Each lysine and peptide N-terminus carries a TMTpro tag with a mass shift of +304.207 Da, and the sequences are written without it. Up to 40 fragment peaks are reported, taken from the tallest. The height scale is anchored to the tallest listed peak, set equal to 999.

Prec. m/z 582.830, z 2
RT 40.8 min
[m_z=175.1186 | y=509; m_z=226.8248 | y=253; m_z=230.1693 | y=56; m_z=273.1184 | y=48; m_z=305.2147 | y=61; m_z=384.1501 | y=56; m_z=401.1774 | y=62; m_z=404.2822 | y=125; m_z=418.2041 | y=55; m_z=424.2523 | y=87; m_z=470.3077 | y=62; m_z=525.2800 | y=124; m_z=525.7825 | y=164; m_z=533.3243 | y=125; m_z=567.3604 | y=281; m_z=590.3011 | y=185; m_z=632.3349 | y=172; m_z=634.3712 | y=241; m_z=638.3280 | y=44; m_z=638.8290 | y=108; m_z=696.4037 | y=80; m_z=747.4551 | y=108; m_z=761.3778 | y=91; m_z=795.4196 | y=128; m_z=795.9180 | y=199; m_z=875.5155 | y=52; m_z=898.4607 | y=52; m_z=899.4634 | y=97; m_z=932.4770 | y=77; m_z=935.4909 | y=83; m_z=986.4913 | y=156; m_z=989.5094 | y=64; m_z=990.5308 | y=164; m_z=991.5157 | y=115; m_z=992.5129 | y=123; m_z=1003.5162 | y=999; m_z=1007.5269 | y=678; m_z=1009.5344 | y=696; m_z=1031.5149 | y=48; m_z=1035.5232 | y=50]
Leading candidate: VETIQDR
P(correct): 99%
Molecular formula: C43[13C]7H86N12[15N]2O17
Monoisotopic mass: 1163.6471 Da
Share of listed intensity explained: 24%
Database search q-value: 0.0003
Species: Bdellovibrio bacteriovorus
Marked peaks: 175.1186 -> y1; 273.1184 -> y2-NH3; 305.2147 -> tag ion; 401.1774 -> y3-NH3; 404.2822 -> b1; 418.2041 -> y3; 533.3243 -> b2; 632.3349 -> y5; 634.3712 -> b3; 747.4551 -> b4; 761.3778 -> y6; 875.5155 -> b5
Another precursor seems to contribute: RAVTDSDEPPVVR, charge 3, m/z 582.32; its peaks: 470.3077 -> y4; 567.3604 -> y5; 696.4037 -> y6; 898.4607 -> y8

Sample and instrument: Sample from Bdellovibrio bacteriovorus HD100. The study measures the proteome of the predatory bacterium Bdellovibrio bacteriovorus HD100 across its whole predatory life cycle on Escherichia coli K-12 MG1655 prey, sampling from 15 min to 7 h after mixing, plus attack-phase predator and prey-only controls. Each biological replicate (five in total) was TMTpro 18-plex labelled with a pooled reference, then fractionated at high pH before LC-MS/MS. Recorded for this sample: strain: HD100 and K-12 MG1655; material: cell pellet; genotype: wild type; medium: Ca/HEPES buffer. The peptides result from digestion with trypsin. The instrument was Orbitrap Fusion Lumos.